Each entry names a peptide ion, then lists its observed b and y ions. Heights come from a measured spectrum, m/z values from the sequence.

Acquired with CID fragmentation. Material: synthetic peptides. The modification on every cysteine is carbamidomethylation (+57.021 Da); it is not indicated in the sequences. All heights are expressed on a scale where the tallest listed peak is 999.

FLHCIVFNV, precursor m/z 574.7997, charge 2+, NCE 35
516.260 / 999 b8²⁺
770.402 / 450 b6
917.470 / 338 b7
379.198 / 270 y3
558.249 / 190 b4
232.129 / 129 y2
671.333 / 108 b5
1031.513 / 76 b8
478.266 / 72 y4
459.239 / 57 b7²⁺
336.170 / 47 b5²⁺
385.705 / 39 b6²⁺
751.381 / 35 y6
261.160 / 34 b2
398.219 / 28 b3
888.440 / 23 y7
501.266 / 16 y8²⁺
591.350 / 4 y5

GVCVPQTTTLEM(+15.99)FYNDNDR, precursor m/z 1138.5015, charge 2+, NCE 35
930.907 / 999 y15²⁺
1860.807 / 598 y15
1219.468 / 291 y9
1090.426 / 174 y8
1433.600 / 173 y11
980.441 / 165 y16²⁺
943.390 / 156 y7
1534.648 / 130 y12
1635.696 / 129 y13
796.322 / 128 y6
633.259 / 121 y5
1060.457 / 113 y17²⁺
1332.552 / 99 y10
1333.613 / 94 b12
1057.535 / 90 b10
944.451 / 76 b9
1109.991 / 72 y18²⁺
1643.744 / 71 b14
1186.577 / 65 b11
1480.681 / 46 b13
1757.787 / 46 b15
416.196 / 44 b4
843.403 / 43 b8
404.189 / 34 y3
1872.814 / 27 b16
519.216 / 23 y4
1959.875 / 19 y16
641.308 / 18 b6
742.355 / 18 b7
1986.857 / 10 b17
513.249 / 9 b5
1763.754 / 8 y14
882.381 / 7 y14²⁺
610.238 / 6 y9²⁺
717.304 / 4 y11²⁺
818.351 / 3 y13²⁺

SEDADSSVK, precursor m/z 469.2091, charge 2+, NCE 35
721.336 / 999 y7
217.082 / 316 b2
606.309 / 136 y6
332.109 / 104 b3
535.272 / 92 y5
420.245 / 56 y4
403.146 / 37 b4
518.173 / 28 b5
333.213 / 24 y3
791.305 / 17 b8
425.693 / 11 y8²⁺
147.113 / 10 y1
246.181 / 10 y2
361.172 / 7 y7²⁺
850.379 / 6 y8
692.237 / 6 b7
605.205 / 5 b6
268.140 / 1 y5²⁺

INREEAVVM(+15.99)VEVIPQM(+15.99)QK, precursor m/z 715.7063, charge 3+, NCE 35
647.318 / 999 y5
693.358 / 621 b12²⁺
749.900 / 526 b13²⁺
643.824 / 375 b11²⁺
760.402 / 228 y6
911.495 / 221 b8
859.471 / 140 y7
324.163 / 108 y5²⁺
579.303 / 99 b10²⁺
812.426 / 81 b7
988.513 / 76 y8
529.769 / 64 b9²⁺
667.346 / 46 y11²⁺
642.321 / 39 b5
1058.530 / 37 b9
544.294 / 35 y9²⁺
1000.003 / 34 b17²⁺
550.265 / 31 y4
1087.582 / 30 y9
422.207 / 24 y3
494.760 / 22 y8²⁺
1498.793 / 22 b13
752.399 / 20 y13²⁺
959.492 / 20 y16²⁺
1157.598 / 19 b10
1385.709 / 18 b12
456.251 / 18 b8²⁺
430.239 / 18 y7²⁺
935.974 / 18 b16²⁺
862.456 / 16 b15²⁺
1286.641 / 16 b11
798.427 / 14 b14²⁺
275.171 / 12 y2
513.278 / 11 b4
384.235 / 10 b3
357.182 / 9 b6²⁺
1234.617 / 5 y10
228.134 / 4 b2
257.143 / 4 b4²⁺
881.442 / 3 y15²⁺
1016.514 / 3 y17²⁺
1333.685 / 1 y11

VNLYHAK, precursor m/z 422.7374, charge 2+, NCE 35
631.356 / 999 y5
518.272 / 495 y4
214.119 / 448 b2
373.203 / 288 y6²⁺
745.399 / 247 y6
327.203 / 139 b3
698.362 / 99 b6
355.209 / 94 y3
627.325 / 94 b5
218.150 / 71 y2
147.113 / 58 y1
316.182 / 47 y5²⁺
314.166 / 27 b5²⁺
490.266 / 13 b4
349.685 / 8 b6²⁺

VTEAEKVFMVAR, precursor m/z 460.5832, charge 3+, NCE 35
590.313 / 999 y10²⁺
640.837 / 164 y11²⁺
525.792 / 105 y9²⁺
201.123 / 92 b2
312.170 / 71 y5²⁺
476.265 / 63 y4
345.224 / 53 y3
173.116 / 50 y3²⁺
623.333 / 36 y5
490.273 / 32 y8²⁺
757.409 / 31 b7
452.742 / 27 b8²⁺
658.341 / 18 b6
379.208 / 16 b7²⁺
425.752 / 15 y7²⁺
361.705 / 14 y6²⁺
329.674 / 14 b6²⁺
518.263 / 13 b9²⁺
530.246 / 13 b5
330.166 / 12 b3
246.156 / 12 y2
401.203 / 10 b4
904.477 / 8 b8
238.636 / 8 y4²⁺
722.402 / 6 y6
175.119 / 4 y1
1035.518 / 3 b9
603.315 / 3 b11²⁺
850.497 / 1 y7
1050.576 / 1 y9
979.539 / 1 y8

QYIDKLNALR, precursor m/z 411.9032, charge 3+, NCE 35
471.790 / 999 y8²⁺
357.735 / 371 y6²⁺
473.283 / 334 y4
359.240 / 235 y3
586.367 / 155 y5
415.248 / 129 y7²⁺
293.687 / 121 y5²⁺
288.203 / 72 y2
405.213 / 52 b3
292.129 / 45 b2
553.322 / 42 y9²⁺
237.145 / 41 y4²⁺
175.119 / 27 y1
180.124 / 23 y3²⁺
381.213 / 13 b6²⁺
648.335 / 6 b5
530.295 / 6 b9²⁺
520.240 / 5 b4
438.235 / 4 b7²⁺
761.419 / 2 b6
714.462 / 1 y6
875.462 / 1 b7
829.489 / 1 y7

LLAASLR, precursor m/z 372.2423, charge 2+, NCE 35
517.309 / 999 y5
227.175 / 406 b2
446.272 / 104 y4
298.213 / 68 b3
630.393 / 32 y6
315.700 / 13 y6²⁺
175.119 / 12 y1
288.203 / 8 y2
456.282 / 5 b5
259.158 / 4 y5²⁺
569.366 / 3 b6
375.235 / 1 y3

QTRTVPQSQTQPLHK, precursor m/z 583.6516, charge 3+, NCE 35
494.309 / 999 y4
801.921 / 924 b14²⁺
723.415 / 876 y6
938.505 / 608 y8
469.756 / 578 y8²⁺
811.442 / 523 b7
564.294 / 434 b10²⁺
487.262 / 380 b4
851.473 / 361 y7
342.195 / 347 b6²⁺
513.770 / 343 b9²⁺
628.323 / 291 b11²⁺
622.367 / 264 y5
397.256 / 260 y3
426.240 / 255 y7²⁺
284.172 / 242 y2
406.225 / 229 b7²⁺
733.392 / 217 b13²⁺
449.741 / 199 b8²⁺
760.421 / 145 y13²⁺
386.215 / 136 b3
810.944 / 115 y14²⁺
683.383 / 103 b6
898.474 / 99 b8
244.135 / 99 b4²⁺
586.331 / 94 b5
1026.533 / 65 b9
582.312 / 62 y10²⁺
230.114 / 59 b2
311.687 / 58 y5²⁺
1066.564 / 52 y9
199.132 / 34 y3²⁺
1127.580 / 25 b10
193.611 / 21 b3²⁺
682.370 / 17 y12²⁺
1255.639 / 15 b11

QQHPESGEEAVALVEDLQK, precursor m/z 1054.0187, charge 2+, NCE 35
1713.854 / 999 y16
925.960 / 818 y17²⁺
915.515 / 705 y8
1022.417 / 559 b9
632.284 / 534 b12²⁺
632.325 / 534 y5
989.989 / 472 y18²⁺
731.393 / 471 y6
857.431 / 447 y16²⁺
916.937 / 365 b17²⁺
1487.759 / 279 y14
1014.583 / 256 y9
388.255 / 250 y3
980.966 / 235 b18²⁺
844.477 / 233 y7
1085.620 / 227 y10
503.282 / 207 y4
672.356 / 206 y12²⁺
1214.663 / 187 y11
1400.727 / 145 y13
1192.523 / 124 b11
1263.560 / 116 b12
1475.713 / 104 b14
1616.801 / 97 y15
860.395 / 93 b16²⁺
744.383 / 89 y14²⁺
1343.705 / 77 y12
764.332 / 77 b7
1376.644 / 74 b13
707.311 / 67 b6
738.360 / 64 b14²⁺
394.183 / 60 b3
1850.913 / 58 y17
1719.782 / 57 b16
547.231 / 51 b10²⁺
893.375 / 45 b8
1093.454 / 44 b10
596.765 / 43 b11²⁺
1604.755 / 42 b15
511.712 / 33 b9²⁺
808.904 / 27 y15²⁺
507.795 / 26 y9²⁺
543.314 / 17 y10²⁺
491.236 / 17 b4
620.279 / 10 b5
1960.925 / 7 b18
1832.866 / 4 b17

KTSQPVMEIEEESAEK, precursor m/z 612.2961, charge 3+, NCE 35
821.352 / 999 y7
692.310 / 704 y6
844.888 / 680 b15²⁺
572.289 / 650 b10²⁺
563.267 / 568 y5
507.768 / 544 b9²⁺
701.332 / 448 b12²⁺
901.445 / 386 b8
434.225 / 366 y4
695.824 / 328 y12²⁺
445.241 / 319 b4
467.722 / 309 y8²⁺
636.811 / 299 b11²⁺
451.226 / 239 b8²⁺
772.402 / 235 b7
597.763 / 230 y10²⁺
934.436 / 227 y8
744.848 / 223 b13²⁺
641.362 / 210 b6
780.367 / 176 b14²⁺
347.193 / 155 y3
411.180 / 151 y7²⁺
803.369 / 146 y14²⁺
1014.529 / 120 b9
532.243 / 120 y9²⁺
1063.479 / 104 y9
321.184 / 99 b6²⁺
386.705 / 93 b7²⁺
276.155 / 91 y2
1194.519 / 86 y10
542.293 / 40 b5
346.659 / 36 y6²⁺
1143.571 / 36 b10
853.893 / 26 y15²⁺
271.650 / 22 b5²⁺
647.298 / 18 y11²⁺
317.182 / 14 b3
282.137 / 12 y5²⁺
230.150 / 9 b2
223.124 / 2 b4²⁺
1293.588 / 1 y11
1272.614 / 1 b11